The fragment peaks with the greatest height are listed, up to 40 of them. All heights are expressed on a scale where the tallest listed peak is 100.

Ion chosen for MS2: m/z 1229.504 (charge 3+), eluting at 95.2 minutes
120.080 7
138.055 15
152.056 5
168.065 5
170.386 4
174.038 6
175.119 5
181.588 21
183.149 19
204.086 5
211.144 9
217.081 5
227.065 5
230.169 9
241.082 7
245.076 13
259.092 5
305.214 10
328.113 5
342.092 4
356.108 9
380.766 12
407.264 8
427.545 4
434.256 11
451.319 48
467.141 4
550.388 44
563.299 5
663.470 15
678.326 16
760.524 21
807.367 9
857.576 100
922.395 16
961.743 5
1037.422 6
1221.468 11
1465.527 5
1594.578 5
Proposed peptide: [+304.2071]-EEDEDDS[+79.9663]DEDEDDEEEDEFEPPIVK[+304.2071]
Estimated probability: 99%
Elemental formula: C137[13C]14H223N28[15N]4O72P | Calculated monoisotopic mass: 3685.4861 Da | Intensity explained: 80% | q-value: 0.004 | From protein: Nucleolin (Ncl, P09405) | Residues: 151-175 | Precursor neutral mass: 3685.490 Da
Ions assigned:
- y5, 857.576
- y1, 451.319
- y2, 550.388
- y4, 760.524
- internal-PI-CO, 183.149
- b3, 678.326
- b5, 922.395
- y3, 663.470
- internal-ED, 245.076
- y4^2+, 380.766
- b8-H3PO4, 1221.468
- b1, 434.256
- tag ion, 305.214
- internal-PI, 211.144
- b4, 807.367
- internal-PPIV, 407.264
- internal-EE-H2O, 241.082
- immonium F, 120.080
- b6, 1037.422
- internal-ED-H2O, 227.065
- b11-H3PO4, 1594.578
- internal-ED-CO, 217.081
- b2, 563.299
- internal-EE, 259.092
- b10-H3PO4, 1465.527

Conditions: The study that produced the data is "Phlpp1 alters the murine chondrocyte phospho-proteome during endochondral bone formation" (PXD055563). Biological source: Mus musculus. Proteins were digested with trypsin. The peptides were measured on Orbitrap Fusion Lumos.